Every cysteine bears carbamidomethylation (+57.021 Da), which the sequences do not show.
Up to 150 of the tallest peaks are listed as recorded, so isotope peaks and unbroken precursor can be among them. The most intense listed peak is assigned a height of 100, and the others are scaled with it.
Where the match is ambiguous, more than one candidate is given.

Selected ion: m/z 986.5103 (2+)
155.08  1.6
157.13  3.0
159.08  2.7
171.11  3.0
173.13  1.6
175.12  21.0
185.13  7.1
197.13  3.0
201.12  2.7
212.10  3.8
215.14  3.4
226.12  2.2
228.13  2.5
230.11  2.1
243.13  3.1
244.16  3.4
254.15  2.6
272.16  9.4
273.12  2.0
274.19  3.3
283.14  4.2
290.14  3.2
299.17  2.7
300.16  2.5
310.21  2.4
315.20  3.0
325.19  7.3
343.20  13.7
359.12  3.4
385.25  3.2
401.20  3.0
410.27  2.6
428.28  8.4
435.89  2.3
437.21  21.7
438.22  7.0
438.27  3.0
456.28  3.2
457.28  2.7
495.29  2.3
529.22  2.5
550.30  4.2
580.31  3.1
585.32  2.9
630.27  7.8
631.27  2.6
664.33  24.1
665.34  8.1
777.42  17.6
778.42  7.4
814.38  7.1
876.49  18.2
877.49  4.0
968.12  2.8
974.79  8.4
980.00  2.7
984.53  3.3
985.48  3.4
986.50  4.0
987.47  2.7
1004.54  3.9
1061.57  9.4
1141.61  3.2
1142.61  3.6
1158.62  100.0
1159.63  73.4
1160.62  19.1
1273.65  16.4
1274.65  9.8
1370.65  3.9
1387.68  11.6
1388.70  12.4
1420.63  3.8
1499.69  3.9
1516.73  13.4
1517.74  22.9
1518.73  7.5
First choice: LATGIENDPGQVINIFDR
Match probability: 0.99
Other contenders: none found
Modified residues: none
Precursor mass error: -0.1 ppm
Bond coverage: 15 of 17
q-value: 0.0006
Observed mass: 1971.006 Da
Fragment annotation:
155.08	internal PG
157.13	a(2)
159.08	internal TG
171.11	internal GI
175.12	y(1)
185.13	b(2)
212.10	internal ATG-H2O
215.14	internal IE-CO
228.13	internal QV
230.11	internal ATG
243.13	internal IE
254.15	internal TGI-H2O
272.16	internal TGI
273.12	y(2)-NH3
283.14	internal PGQ
290.14	y(2)
315.20	a(4)
325.19	b(4)-H2O
343.20	b(4)
359.12	internal END
401.20	internal TGIE
428.28	a(5)
437.21	y(3)
438.22	y(3) iso1
438.27	b(5)-H2O
456.28	b(5)
495.29	internal PGQVI
550.30	y(4)
585.32	b(6)
664.33	y(5)
665.34	y(5) iso1
777.42	y(6)
778.42	y(6) iso1
814.38	b(8)
876.49	y(7)
877.49	y(7) iso1
986.50	prec++
1004.54	y(8)
1061.57	y(9)
1141.61	y(10)-NH3
1142.61	y(10)-NH3 iso1
1158.62	y(10)
1159.63	y(10) iso1
1160.62	y(10) iso2
1273.65	y(11)
1274.65	y(11) iso1
1370.65	y(12)-NH3
1387.68	y(12)
1499.69	y(13)-NH3
1516.73	y(13)
1517.74	y(13) iso1

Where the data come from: Proteins were proteolysed with trypsin. Acquired on Q Exactive.